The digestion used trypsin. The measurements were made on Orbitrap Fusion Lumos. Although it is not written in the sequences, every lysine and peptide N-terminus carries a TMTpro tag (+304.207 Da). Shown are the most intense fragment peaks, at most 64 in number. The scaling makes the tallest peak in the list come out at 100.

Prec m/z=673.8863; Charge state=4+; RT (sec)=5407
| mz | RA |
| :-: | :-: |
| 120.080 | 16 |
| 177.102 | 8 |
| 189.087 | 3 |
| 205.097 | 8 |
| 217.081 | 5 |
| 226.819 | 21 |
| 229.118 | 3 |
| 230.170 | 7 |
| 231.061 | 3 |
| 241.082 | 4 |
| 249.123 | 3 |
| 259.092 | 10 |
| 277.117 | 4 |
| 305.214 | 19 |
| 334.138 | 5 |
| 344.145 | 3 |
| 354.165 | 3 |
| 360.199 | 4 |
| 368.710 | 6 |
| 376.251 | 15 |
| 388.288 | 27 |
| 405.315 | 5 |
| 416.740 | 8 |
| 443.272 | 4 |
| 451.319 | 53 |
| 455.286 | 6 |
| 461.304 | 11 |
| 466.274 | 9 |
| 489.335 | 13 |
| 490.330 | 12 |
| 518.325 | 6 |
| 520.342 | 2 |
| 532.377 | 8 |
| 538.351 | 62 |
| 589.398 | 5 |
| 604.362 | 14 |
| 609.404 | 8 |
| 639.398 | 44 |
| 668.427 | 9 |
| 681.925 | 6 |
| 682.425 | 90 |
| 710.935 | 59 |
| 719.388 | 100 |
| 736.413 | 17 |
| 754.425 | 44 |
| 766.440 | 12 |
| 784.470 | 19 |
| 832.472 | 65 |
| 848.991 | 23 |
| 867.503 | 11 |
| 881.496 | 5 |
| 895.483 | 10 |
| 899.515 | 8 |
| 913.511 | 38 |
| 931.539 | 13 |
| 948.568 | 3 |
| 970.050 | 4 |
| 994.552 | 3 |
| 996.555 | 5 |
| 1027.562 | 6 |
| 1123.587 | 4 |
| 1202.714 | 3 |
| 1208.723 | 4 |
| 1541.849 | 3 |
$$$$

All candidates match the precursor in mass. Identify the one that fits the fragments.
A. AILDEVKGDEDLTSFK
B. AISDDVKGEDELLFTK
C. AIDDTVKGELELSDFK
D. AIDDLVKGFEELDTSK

AIDDLVKGFEELDTSK, labeled D. Matching b and y ions: 3 for A, 3 for B, 5 for C and 20 for D.

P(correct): 0.99
Identified fragments:
* 719.388 = b4
* 682.425 = b7++
* 832.472 = b5
* 538.351 = y2
* 710.935 = b8++
* 451.319 = y1
* 754.425 = y4
* 639.398 = y3
* 913.511 = b11++
* 848.991 = b10++
* 784.470 = b9++
* 305.214 = tag ion
* 736.413 = y4-H2O
* 120.080 = imm F
* 376.251 = b1
* 604.362 = b3
* 931.539 = b6
* 489.335 = b2
* 766.440 = int. KGFE
* 490.330 = int. KG
* 867.503 = y5
* 259.092 = int. EE
* 205.097 = int. GF
* 177.102 = int. GF-CO
* 532.377 = int. VK
* 368.710 = y4-H2O++
* 1027.562 = b13++
* 334.138 = int. GFE
* 217.081 = int. DT
* 996.555 = y6
* 589.398 = int. VKG
* 881.496 = y10++
* 970.050 = b12++
* 277.117 = int. FE
* 241.082 = int. EE-H2O
* 229.118 = int. ID
* 231.061 = int. DD
* 189.087 = int. TS
* 249.123 = int. FE-CO
* 344.145 = int. IDD
* 520.342 = y2-H2O